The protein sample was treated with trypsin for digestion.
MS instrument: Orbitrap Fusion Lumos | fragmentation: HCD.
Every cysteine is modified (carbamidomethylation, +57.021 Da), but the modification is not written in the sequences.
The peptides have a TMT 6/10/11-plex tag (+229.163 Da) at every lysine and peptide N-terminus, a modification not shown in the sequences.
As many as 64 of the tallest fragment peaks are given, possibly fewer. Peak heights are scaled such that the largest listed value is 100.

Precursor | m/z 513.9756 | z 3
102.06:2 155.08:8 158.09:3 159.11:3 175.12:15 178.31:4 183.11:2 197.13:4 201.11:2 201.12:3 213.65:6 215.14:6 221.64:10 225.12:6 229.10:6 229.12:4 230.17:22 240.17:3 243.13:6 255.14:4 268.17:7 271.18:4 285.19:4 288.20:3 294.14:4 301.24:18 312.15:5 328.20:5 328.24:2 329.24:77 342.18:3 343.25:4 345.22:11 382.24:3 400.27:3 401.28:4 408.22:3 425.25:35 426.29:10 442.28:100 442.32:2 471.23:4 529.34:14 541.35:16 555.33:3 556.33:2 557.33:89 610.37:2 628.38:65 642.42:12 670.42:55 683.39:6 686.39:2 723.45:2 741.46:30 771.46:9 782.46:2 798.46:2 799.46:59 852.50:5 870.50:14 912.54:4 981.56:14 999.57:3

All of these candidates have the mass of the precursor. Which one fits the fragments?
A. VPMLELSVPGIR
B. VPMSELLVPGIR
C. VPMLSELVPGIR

A

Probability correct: 99%
Labelled peaks: 102.06 [imm. E], 155.08 [int. PG], 158.09 [y1-NH3], 175.12 [y1], 183.11 [int. LS-H2O], 197.13 [int. VP], 201.11 [int. PM-CO], 201.12 [int. LS], 215.14 [int. LE-CO], 221.64 [y4^2+], 225.12 [int. LE-H2O], 229.10 [int. PM], 230.17 [intact tag], 243.13 [int. LE], 268.17 [int. PGI], 271.18 [y5^2+], 288.20 [y2], 301.24 [a1], 328.20 [y3-NH3], 329.24 [b1], 342.18 [int. PML], 345.22 [y3], 425.25 [y4-NH3], 426.29 [b2], 442.28 [y4], 471.23 [int. PMLE], 529.34 [a3], 541.35 [y5], 557.33 [b3], 610.37 [y6-H2O], 628.38 [y6], 642.42 [a4], 670.42 [b4], 723.45 [y7-H2O], 741.46 [y7], 771.46 [a5], 799.46 [b5], 852.50 [y8-H2O], 870.50 [y8], 912.54 [b6], 981.56 [b7-H2O], 999.57 [b7]